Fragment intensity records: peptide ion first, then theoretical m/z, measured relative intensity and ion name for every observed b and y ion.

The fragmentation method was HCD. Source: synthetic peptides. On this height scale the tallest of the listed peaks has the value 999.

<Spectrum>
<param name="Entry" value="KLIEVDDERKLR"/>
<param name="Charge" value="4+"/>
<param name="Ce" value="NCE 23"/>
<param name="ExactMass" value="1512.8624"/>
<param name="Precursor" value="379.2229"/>
<productMz>466.251 515.786 484.313 408.738 351.224 355.270 580.307 344.193 272.828 311.170 242.186 191.471 583.381 234.485 286.703 175.119 424.902 636.849 242.660 471.743 698.408 462.596 813.435 942.478 288.203 416.298 387.207</productMz>
<height>999 351 250 223 153 124 106 47 44 43 32 30 23 19 17 13 12 11 11 10 8 6 6 5 5 4 4</height>
<annotation>"y7++" "y8++" "b4" "y6++" "y5++" "b3" "y9++" "y8+++" "y6+++" "y7+++" "b2" "y4+++" "b5" "y5+++" "y4++" "y1" "y10+++" "y10++" "b4++" "b8++" "b6" "y11+++" "b7" "b8" "y2" "y3" "y9+++"</annotation>
</Spectrum>

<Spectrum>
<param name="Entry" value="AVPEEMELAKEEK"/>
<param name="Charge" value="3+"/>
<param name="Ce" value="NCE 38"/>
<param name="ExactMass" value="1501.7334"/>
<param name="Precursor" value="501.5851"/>
<productMz>147.113 604.330 171.113 717.414 405.198 533.293 846.457 276.155 977.497 618.295 489.252 359.211 1106.540</productMz>
<height>999 663 399 393 389 383 278 256 255 126 89 81 77</height>
<annotation>"y1" "y5" "b2" "y6" "y3" "y4" "y7" "y2" "y8" "y10++" "y8++" "y6++" "y9"</annotation>
</Spectrum>

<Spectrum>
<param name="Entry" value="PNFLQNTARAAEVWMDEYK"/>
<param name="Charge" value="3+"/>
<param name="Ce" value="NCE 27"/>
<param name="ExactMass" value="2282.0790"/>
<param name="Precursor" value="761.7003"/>
<productMz>1036.499 906.423 1093.520 962.965 212.103 842.393 472.255 359.171 657.333 706.868 871.365 310.176 147.113 785.372 592.812 799.907 970.434 987.462 439.219 922.941</productMz>
<height>999 710 627 593 387 309 235 233 187 181 164 83 73 73 70 64 62 62 58 51</height>
<annotation>"y17++" "y15++" "y18++" "y16++" "b2" "y14++" "b4" "b3" "b12++" "b13++" "y6" "y2" "y1" "y13++" "b11++" "b14++" "y7" "b17++" "y3" "b16++"</annotation>
</Spectrum>

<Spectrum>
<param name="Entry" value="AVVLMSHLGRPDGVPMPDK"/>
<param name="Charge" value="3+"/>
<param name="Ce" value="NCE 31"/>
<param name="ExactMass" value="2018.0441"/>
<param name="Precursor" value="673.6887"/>
<productMz>359.193 171.113 270.181 818.900 753.380 875.442 924.977 587.286 147.113 709.864 383.265 716.890 641.335 584.793 743.376 262.140 830.937 955.455 1168.578 851.481 765.417 1281.662 667.356 490.233 532.805 738.397 638.845 514.306 936.977 556.282 1064.603 974.511 601.338 1418.721 1432.773 858.403 1111.556</productMz>
<height>999 776 699 575 572 498 408 372 274 252 157 143 129 124 119 118 95 72 63 60 50 46 40 40 36 35 33 30 29 24 16 15 15 14 11 11 11</height>
<annotation>"y3" "b2" "b3" "y15++" "y14++" "y16++" "y17++" "y5" "y1" "y13++" "b4" "b14++" "y12++" "y11++" "y7" "y2" "b16++" "y9" "y11" "b8" "b15++" "y12" "b13++" "y4" "b10++" "b7" "b12++" "b5" "b18++" "y10++" "b10" "y18++" "b6" "y13" "b14" "y8" "y10"</annotation>
</Spectrum>

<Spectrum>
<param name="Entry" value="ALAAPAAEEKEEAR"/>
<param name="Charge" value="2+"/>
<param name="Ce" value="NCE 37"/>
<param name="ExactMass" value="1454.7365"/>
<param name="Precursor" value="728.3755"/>
<productMz>1129.548 256.166 185.128 565.278 961.458 1032.496 246.156 761.379 632.336 890.421 1271.623 516.751 481.233 1200.585 375.199 175.119 504.241 600.796 327.203 636.315 424.255 445.714 495.293 692.857</productMz>
<height>999 866 763 490 252 213 194 171 165 159 108 104 94 91 85 80 79 75 54 20 12 9 9 6</height>
<annotation>"y10" "b3" "b2" "y10++" "y8" "y9" "y2" "y6" "y5" "y7" "y12" "y9++" "y8++" "y11" "y3" "y1" "y4" "y11++" "b4" "y12++" "b5" "y7++" "b6" "y13++"</annotation>
</Spectrum>

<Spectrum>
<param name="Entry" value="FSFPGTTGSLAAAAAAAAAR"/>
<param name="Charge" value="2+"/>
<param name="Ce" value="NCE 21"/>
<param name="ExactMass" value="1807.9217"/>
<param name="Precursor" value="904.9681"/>
<productMz>714.384 787.918 1071.591 814.453 1427.760 743.416 1172.638 672.379 530.305 601.342 927.537 1014.569 317.193 459.267 388.230 738.346 995.483 637.298 1066.520 1330.707 1273.686 882.399 1137.557 246.156 536.250 1421.706 831.434 175.119 382.176 235.108 1208.595 1492.743</productMz>
<height>999 253 79 71 65 63 53 46 34 33 29 28 27 27 26 24 23 22 21 17 16 15 13 12 12 11 11 8 7 7 6 6</height>
<annotation>"y17++" "y18++" "y13" "y10" "y17" "y9" "y14" "y8" "y6" "y7" "y11" "y12" "y3" "y5" "y4" "b7" "b10" "b6" "b11" "y16" "y15" "b9" "b12" "y2" "b5" "b16" "y19++" "y1" "b3" "b2" "b13" "b17"</annotation>
</Spectrum>

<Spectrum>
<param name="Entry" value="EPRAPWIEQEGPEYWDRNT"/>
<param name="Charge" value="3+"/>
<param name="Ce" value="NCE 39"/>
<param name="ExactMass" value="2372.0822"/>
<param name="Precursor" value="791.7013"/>
<productMz>390.210 737.373 227.103 854.379 691.316 850.457 1137.496 505.237 1080.474 979.500 383.204 454.241 983.422 1266.539 1107.558 234.108 120.066 1236.601 551.294 1293.622 540.741 1394.597 425.732 1523.640 490.253 276.150</productMz>
<height>999 886 864 743 728 580 561 467 373 335 309 266 255 185 117 88 69 62 60 57 52 49 45 37 23 17</height>
<annotation>"y3" "b6" "b2" "y6" "y5" "b7" "y9" "y4" "y8" "b8" "b3" "b4" "y7" "y10" "b9" "y2" "y1" "b10" "b5" "b11" "y8++" "y11" "b7++" "y12" "b8++" "b5++"</annotation>
</Spectrum>